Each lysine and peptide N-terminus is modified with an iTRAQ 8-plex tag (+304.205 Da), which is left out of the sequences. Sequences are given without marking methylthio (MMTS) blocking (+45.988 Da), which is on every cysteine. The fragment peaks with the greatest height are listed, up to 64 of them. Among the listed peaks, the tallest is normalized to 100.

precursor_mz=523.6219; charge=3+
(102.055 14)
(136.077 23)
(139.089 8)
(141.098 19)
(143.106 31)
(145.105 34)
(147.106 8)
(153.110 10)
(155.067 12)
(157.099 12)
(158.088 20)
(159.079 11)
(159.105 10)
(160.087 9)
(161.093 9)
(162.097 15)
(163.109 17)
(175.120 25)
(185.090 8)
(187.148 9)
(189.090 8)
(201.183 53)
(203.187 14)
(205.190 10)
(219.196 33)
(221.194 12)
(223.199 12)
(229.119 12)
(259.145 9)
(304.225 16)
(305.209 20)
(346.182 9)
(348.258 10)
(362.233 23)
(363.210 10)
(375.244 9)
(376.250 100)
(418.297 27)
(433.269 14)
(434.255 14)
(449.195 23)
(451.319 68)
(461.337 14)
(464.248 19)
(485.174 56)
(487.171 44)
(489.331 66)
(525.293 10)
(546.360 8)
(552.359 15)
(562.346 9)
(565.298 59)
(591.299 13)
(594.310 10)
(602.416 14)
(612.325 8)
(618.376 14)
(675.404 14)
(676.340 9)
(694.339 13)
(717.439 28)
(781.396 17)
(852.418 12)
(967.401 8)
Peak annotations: b1 = 376.250 | b2 = 489.331 | y5 = 565.298 | b4 = 717.439 | y1 = 175.120 | y4 = 464.248 | immonium E = 102.055 | a2 = 461.337 | b3 = 602.416 | y6 = 694.339 | y8 = 852.418 | a1 = 348.258 | y2-17 = 259.145
Putative peptide: ALLDASETTSTR 99%
Molecular formula: C58[13C]7H113N18[15N]O25 | Theoretical neutral mass: 1567.8360 Da | Intensity explained: 30% | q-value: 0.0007 | Source protein: E3 ubiquitin/ISG15 ligase TRIM25 (TRIM25, Q14258) | Position in protein: 250-261 | Measured neutral mass: 1567.844 Da | Order taken from the database: A5-S6, T9-T11

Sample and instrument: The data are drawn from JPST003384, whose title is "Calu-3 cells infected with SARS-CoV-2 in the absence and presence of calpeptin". organism=Homo sapiens. The digestion used trypsin. The mass spectrometer was TripleTOF 5600.